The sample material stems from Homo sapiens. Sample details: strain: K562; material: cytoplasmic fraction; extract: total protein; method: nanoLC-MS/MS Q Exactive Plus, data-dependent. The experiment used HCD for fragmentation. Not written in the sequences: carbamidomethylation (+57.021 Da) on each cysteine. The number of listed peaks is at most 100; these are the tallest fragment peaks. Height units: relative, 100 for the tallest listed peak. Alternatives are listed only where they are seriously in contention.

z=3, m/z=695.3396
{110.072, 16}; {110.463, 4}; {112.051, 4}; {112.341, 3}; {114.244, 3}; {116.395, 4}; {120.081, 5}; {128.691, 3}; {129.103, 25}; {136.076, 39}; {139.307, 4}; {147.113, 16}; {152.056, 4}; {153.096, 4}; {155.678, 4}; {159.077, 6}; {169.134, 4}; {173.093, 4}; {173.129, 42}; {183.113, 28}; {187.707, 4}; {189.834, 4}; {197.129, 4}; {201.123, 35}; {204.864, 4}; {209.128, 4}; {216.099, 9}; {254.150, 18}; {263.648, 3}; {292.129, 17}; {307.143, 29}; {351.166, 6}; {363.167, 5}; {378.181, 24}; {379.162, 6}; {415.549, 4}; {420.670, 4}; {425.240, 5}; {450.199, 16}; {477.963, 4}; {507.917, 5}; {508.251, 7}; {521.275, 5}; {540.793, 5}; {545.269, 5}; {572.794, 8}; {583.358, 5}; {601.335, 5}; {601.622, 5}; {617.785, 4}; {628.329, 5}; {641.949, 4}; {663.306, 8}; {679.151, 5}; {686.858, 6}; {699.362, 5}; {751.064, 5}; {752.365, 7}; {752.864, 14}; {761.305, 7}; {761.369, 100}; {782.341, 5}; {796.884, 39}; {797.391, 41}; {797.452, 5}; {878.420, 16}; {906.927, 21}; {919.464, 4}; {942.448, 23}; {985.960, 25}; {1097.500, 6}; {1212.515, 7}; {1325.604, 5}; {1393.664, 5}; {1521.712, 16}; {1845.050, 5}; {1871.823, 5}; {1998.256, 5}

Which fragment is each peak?
147.11: y1; 307.14: y2; 378.18: y3; 628.33: y5; 699.36: y6; 1097.50: y9; 1212.52: y10; 1325.60: y11; 663.31: y11^2; 1521.71: y13; 761.37: y13^2; 796.88: y14^2; 878.42: y15^2; 906.93: y16^2; 942.45: y17^2; 985.96: y18^2; 201.12: b2; 129.10: y1-18; 919.46: y8-18; 752.37: y13-18^2; 752.86: y13-17^2; 183.11: b2-18; 254.15: b3-18; 545.27: b6-18; 173.13: a2; 159.08: int(SA); 169.13: int(PV-28); 173.09: int(TA); 197.13: int(PV); 216.10: int(SAG); 292.13: int(AGY); 363.17: int(AGYA); 379.16: int(SAGY); 425.24: int(PVLD); 110.07: imm(H); 136.08: imm(Y); 797.39: y14^2 M+1

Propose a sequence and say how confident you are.
ISAGYAPVLDCHTAHIACK (almost certain)

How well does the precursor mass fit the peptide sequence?
Calc. m/z 695.3399, error -0.5 ppm.

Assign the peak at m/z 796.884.
m/z 796.884 is identified as y14^2, representing the last 14 residues (APVLDCHTAHIACK), charge 2+.

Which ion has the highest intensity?
Assignment for m/z 761.369: y13^2, i.e. the last 13 residues (PVLDCHTAHIACK), charge 2+.

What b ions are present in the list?
b2.